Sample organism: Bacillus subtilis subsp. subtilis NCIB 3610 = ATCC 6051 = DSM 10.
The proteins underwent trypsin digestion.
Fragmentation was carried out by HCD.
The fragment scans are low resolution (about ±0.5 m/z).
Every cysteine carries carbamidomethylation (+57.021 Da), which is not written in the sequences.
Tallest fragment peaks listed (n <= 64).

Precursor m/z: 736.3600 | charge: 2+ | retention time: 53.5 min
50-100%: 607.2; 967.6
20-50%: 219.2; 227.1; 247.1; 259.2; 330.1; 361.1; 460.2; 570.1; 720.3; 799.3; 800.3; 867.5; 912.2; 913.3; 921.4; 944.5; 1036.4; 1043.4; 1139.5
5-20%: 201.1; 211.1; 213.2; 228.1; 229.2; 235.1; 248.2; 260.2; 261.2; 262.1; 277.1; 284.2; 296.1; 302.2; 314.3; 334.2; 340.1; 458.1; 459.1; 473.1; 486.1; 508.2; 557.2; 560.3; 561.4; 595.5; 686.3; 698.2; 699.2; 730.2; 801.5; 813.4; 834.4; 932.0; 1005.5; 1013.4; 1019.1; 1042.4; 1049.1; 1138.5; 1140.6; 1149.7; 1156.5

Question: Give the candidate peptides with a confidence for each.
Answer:
1) VFSPELTFNMMR (99%)

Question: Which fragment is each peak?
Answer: 219.2 (a2); 247.1 (b2); 334.2 (b3); 560.3 (b5); 570.1 (y9²⁺); 698.2 (y5); 799.3 (y6); 912.2 (y7); 921.4 (b8); 1138.5 (y9)

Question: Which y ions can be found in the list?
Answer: y5, y6, y7 and y9.

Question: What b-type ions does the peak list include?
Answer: b2, b3, b5 and b8.

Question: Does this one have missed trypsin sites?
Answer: None present.